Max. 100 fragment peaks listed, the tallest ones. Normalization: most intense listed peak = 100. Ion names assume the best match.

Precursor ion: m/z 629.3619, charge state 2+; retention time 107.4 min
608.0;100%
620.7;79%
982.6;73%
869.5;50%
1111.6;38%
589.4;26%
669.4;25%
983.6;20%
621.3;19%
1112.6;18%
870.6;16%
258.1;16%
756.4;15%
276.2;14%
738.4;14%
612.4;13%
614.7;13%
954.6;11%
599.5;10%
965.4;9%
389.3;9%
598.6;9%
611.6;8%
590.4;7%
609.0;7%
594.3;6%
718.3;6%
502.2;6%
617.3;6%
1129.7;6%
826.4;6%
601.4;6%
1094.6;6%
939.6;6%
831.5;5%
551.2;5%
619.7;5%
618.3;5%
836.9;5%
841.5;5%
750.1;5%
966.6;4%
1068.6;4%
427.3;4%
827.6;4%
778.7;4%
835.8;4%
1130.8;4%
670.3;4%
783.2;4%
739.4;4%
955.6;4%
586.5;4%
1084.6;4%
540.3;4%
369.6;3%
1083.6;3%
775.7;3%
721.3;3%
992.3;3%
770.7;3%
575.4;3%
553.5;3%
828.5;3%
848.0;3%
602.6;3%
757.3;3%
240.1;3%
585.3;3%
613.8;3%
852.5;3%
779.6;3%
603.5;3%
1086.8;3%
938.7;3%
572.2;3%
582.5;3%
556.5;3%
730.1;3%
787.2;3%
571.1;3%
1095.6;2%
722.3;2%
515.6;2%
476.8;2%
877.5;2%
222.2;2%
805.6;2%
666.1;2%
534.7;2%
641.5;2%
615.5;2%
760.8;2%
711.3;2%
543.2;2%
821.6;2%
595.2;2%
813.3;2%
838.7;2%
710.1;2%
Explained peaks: 276.2: y(2)+ +EK, 389.3: y(3)+ +I, 589.4: y(5)+ +SL, 831.5: y(7)+ +LE, 427.3: b(3)+ +[Carbamyl]-INR, 540.3: b(4)+ +L, 669.4: b(5)+ +E, 756.4: b(6)+ +S, 869.5: b(7)+ +L, 982.6: b(8)+ +I, 1111.6: b(9)+ +E, 258.1: y(2)-H2O+, 1084.6: y(9)-NH3+, 738.4: b(6)-H2O+, 852.5: b(7)-NH3+, 1094.6: b(9)-NH3+, 954.6: a(8)+, 620.7: parent-H2O++, 621.3: parent-NH3++, 590.4: y(5)+ M+1, 670.3: b(5)+ M+1, 757.3: b(6)+ M+1, 870.6: b(7)+ M+1, 983.6: b(8)+ M+1, 1095.6: b(9)-NH3+ M+1, 1112.6: b(9)+ M+1
Proposed peptide: [Carbamyl]-INRLESLIEK
Chance of being right: 90%
Modified residues: carbamylation on the N-terminus
Molecular formula: C54H96N16O18
Precursor error: +0.3 ppm
Explained intensity: 55%
Bonds covered: 7 of 9
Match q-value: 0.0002
Protein: Uncharacterized metallophosphoesterase-like protein YydB (yydB, Q45600)
Neutral mass: 1256.709 Da
Order not shown by the fragments: I1-R3

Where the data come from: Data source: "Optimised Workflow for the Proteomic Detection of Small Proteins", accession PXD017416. Organism(s): Bacillus subtilis subsp. subtilis str. 168. Sample conditions: strain: 168 trp+; material: cells; extract: Lys-C digest; method: LTQ Orbitrap Elite, CID. The spectra were recorded with CID fragmentation. MS2 resolution: low (0.5 m/z tolerance).